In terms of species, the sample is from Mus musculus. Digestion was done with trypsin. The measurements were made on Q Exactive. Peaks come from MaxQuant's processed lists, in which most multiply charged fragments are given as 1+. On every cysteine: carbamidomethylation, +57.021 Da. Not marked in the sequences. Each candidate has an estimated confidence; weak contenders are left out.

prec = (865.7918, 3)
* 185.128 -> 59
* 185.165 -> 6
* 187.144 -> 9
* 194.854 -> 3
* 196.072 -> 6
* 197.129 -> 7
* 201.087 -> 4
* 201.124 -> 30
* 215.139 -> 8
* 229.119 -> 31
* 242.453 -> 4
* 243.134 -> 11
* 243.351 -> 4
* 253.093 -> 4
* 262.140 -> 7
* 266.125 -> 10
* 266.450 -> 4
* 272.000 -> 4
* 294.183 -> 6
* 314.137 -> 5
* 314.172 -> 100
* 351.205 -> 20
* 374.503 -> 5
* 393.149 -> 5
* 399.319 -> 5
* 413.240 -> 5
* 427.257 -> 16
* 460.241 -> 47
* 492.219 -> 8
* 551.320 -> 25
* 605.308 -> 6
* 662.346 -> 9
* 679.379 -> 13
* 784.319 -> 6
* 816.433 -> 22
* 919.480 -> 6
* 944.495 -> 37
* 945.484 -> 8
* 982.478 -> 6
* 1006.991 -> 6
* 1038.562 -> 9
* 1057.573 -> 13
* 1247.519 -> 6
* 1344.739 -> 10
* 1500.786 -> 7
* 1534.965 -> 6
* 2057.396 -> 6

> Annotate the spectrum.
  294.183 y2
  351.205 y3
  551.320 y5
  679.379 y6
  816.433 y7
  944.495 y9
  1057.573 y10
  1344.739 y13
  185.128 b2
  314.172 b3
  427.257 b4
  982.478 b9
  662.346 y6-NH3
  187.144 internal TL-CO
  197.129 internal TL-H2O
  201.087 internal AE
  201.124 internal VT
  215.139 internal TL
  229.119 internal DL
  243.134 internal EI
  253.093 internal HD
  266.125 internal HQ
  413.240 internal AEIV

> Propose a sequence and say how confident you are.
1. LAEIVGM(+15.99)HDLGVSVTLGAHQSIGFK [0.99]

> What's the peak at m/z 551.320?
The peak at m/z 551.320 is y5: the last 5 residues (SIGFK), charge 1+.

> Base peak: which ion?
That peak, m/z 314.172, is b3: the first 3 residues (LAE), charge 1+.

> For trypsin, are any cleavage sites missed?
None present.

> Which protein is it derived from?
Very long-chain specific acyl-CoA dehydrogenase, mitochondrial (Acadvl, P50544), residues 164 to 188.